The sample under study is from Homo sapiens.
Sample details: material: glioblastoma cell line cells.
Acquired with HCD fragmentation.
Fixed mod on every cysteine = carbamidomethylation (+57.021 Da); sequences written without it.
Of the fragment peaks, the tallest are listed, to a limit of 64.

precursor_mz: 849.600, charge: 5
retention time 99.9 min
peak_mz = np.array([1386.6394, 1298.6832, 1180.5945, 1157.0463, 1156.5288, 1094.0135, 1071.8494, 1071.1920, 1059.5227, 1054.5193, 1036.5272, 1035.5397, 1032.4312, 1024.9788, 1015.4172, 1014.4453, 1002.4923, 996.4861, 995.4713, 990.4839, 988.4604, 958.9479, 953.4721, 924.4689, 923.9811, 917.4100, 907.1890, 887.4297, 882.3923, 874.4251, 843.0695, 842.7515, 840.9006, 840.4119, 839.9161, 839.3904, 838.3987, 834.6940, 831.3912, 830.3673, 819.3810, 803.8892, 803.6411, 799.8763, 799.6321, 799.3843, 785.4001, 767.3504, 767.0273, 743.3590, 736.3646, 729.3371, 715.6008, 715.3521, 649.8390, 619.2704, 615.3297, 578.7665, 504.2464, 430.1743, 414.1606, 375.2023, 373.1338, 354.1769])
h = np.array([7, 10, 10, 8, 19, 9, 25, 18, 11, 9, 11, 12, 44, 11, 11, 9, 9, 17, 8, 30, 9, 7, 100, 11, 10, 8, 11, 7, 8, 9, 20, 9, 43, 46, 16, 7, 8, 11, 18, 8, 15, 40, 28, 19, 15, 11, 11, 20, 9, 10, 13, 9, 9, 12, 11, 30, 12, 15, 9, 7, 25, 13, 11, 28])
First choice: VFQEDPNSDPQQPTFSLTAHLHQAHSQDVNCVAWNPK selected as M+1
Posterior probability: 0.50
Alternatives: VFQEDPNSDPQQ[+0.9840]PTFSLTAHLHQAHSQDVNCVAWNPK (0.20); VFQEDPNSDPQ[+0.9840]QPTFSLTAHLHQAHSQDVNCVAWNPK (0.15); something unlisted (0.15)
Protein's organism: Homo sapiens
Measured neutral mass: 4242.964 Da (M+1 peak)
Explained peaks (best match): {"615.33": "y5", "874.43": "y7 +CV", "988.46": "y8 +N", "1002.49": "y17²⁺", "1157.05": "y20²⁺ +TAH", "838.40": "y22³⁺ +SL", "887.43": "y23³⁺ +F", "953.47": "y25³⁺ +PT", "1071.19": "y28³⁺ +PQQ", "375.20": "b3 +VFQ", "504.25": "b4 +E", "619.27": "b5 +D", "830.37": "b7 +PN", "917.41": "b8 +S", "1032.43": "b9 +D", "1015.42": "b9-NH3", "354.18": "internal PQQ", "373.13": "internal QED", "414.16": "internal DPNS"}